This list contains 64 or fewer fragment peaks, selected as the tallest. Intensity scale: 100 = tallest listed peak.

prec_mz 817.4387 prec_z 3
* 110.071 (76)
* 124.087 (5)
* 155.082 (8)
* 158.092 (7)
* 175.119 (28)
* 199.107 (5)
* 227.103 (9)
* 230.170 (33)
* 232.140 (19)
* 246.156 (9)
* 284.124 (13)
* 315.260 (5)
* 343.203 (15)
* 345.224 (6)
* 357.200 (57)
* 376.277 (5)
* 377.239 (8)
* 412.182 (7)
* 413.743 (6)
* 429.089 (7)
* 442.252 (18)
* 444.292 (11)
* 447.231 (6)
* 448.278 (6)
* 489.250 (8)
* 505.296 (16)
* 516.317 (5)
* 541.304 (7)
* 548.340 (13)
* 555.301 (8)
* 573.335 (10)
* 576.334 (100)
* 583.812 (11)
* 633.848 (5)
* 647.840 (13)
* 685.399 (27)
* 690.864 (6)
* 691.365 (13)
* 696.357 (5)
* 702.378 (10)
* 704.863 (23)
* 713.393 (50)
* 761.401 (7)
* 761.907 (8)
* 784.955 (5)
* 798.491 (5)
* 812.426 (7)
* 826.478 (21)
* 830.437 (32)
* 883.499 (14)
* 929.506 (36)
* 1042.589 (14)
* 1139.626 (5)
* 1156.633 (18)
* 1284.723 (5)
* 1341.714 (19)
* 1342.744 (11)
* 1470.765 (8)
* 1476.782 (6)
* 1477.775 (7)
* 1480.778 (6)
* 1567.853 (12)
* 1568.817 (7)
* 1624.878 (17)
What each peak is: 175.12 = y(1), 246.16 = y(2), 345.22 = y(3), 444.29 = y(4), 573.34 = y(5), 702.38 = y(6), 830.44 = y(7), 929.51 = y(8), 1042.59 = y(9), 1156.63 = y(10), 1341.71 = y(12), 1470.77 = y(13), 377.24 = b(1), 448.28 = b(2), 505.30 = b(3), 576.33 = b(4), 713.39 = b(5), 357.20 = b(5)++, 826.48 = b(6), 413.74 = b(6)++, 883.50 = b(7), 442.25 = b(7)++, 555.30 = b(9)++, 583.81 = b(10)++, 647.84 = b(11)++, 704.86 = b(12)++, 761.40 = b(13)++, 158.09 = y(1)-NH3, 812.43 = y(7)-H2O, 633.85 = y(11)-H2O++, 548.34 = a(4), 685.40 = a(5), 155.08 = int GP, 199.11 = int PE-CO, 227.10 = int PE, 284.12 = int GPE, 412.18 = int PEGQ, 110.07 = immonium H, 230.17 = cleaved tag, 761.91 = b(13)++ isotope
Call: [TMT6plex]-FAGAHLGPEGQNLVQEEVVAR
Conf.: 99%
Other contenders: none in contention
PTMs: a TMT 6/10/11-plex tag on the N-terminus
Mass error: +1.1 ppm
Matched intensity: 80%
Bond coverage: 20 of 20
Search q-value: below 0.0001
Protein: tRNA-dihydrouridine(47) synthase [NAD(P)(+)]-like (Dus3l, Q3KRC5)
Location: 171-191
Organism: Rattus norvegicus
Residues the ladder does not order: none

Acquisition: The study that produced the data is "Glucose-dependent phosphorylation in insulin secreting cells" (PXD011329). Organism of origin: Rattus norvegicus. The proteins had been digested by trypsin. Data acquired on LTQ Orbitrap Elite.